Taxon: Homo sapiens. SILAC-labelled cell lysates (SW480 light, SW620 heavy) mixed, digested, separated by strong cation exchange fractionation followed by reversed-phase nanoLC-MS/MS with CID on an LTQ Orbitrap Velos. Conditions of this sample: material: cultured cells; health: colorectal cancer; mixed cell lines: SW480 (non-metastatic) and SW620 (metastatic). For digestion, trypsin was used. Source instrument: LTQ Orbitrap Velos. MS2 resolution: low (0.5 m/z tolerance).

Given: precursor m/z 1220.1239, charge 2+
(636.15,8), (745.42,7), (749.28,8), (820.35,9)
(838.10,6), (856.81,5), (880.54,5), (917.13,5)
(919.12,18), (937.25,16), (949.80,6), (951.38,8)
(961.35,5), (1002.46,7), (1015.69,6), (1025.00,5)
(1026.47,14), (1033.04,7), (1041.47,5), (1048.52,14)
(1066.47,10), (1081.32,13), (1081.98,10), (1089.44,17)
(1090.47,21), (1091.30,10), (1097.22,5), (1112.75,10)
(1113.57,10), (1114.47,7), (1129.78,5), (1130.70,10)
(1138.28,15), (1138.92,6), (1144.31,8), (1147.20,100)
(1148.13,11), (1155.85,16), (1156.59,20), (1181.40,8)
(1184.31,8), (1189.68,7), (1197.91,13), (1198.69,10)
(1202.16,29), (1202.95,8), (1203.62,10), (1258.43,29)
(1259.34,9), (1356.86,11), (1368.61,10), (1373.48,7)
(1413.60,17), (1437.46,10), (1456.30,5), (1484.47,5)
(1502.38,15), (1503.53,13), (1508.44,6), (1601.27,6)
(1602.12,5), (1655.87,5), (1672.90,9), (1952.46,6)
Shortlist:
1. TFFEELAVEDKQAGEEEKVLK 99%
Modified residues: none
Precursor error: +4.7 ppm
Intensity explained: 44%
Backbone bonds with an ion: 10 of 20
Precursor neutral mass: 2438.233 Da
Identified fragments:
(636.15,8) b5-H2O, (745.42,7) y6, (749.28,8) b6-H2O, (820.35,9) b7-H2O
(838.10,6) b7, (856.81,5) ?, (880.54,5) ?, (917.13,5) ?
(919.12,18) b8-H2O, (937.25,16) b8, (949.80,6) ?, (951.38,8) ?
(961.35,5) ?, (1002.46,7) y9, (1015.69,6) ?, (1025.00,5) ?
(1026.47,14) ?, (1033.04,7) ?, (1041.47,5) ?, (1048.52,14) ?
(1066.47,10) b9, (1081.32,13) ?, (1081.98,10) ?, (1089.44,17) ?
(1090.47,21) b19++, (1091.30,10) ?, (1097.22,5) ?, (1112.75,10) ?
(1113.57,10) ?, (1114.47,7) ?, (1129.78,5) ?, (1130.70,10) ?
(1138.28,15) ?, (1138.92,6) ?, (1144.31,8) ?, (1147.20,100) b20++
(1148.13,11) ?, (1155.85,16) ?, (1156.59,20) ?, (1181.40,8) b10
(1184.31,8) ?, (1189.68,7) ?, (1197.91,13) ?, (1198.69,10) ?
(1202.16,29) ?, (1202.95,8) ?, (1203.62,10) ?, (1258.43,29) y11
(1259.34,9) y11 13C, (1356.86,11) ?, (1368.61,10) ?, (1373.48,7) y12
(1413.60,17) ?, (1437.46,10) b12, (1456.30,5) ?, (1484.47,5) y13-H2O
(1502.38,15) y13, (1503.53,13) y13 13C, (1508.44,6) b13, (1601.27,6) ?
(1602.12,5) ?, (1655.87,5) ?, (1672.90,9) y15, (1952.46,6) ?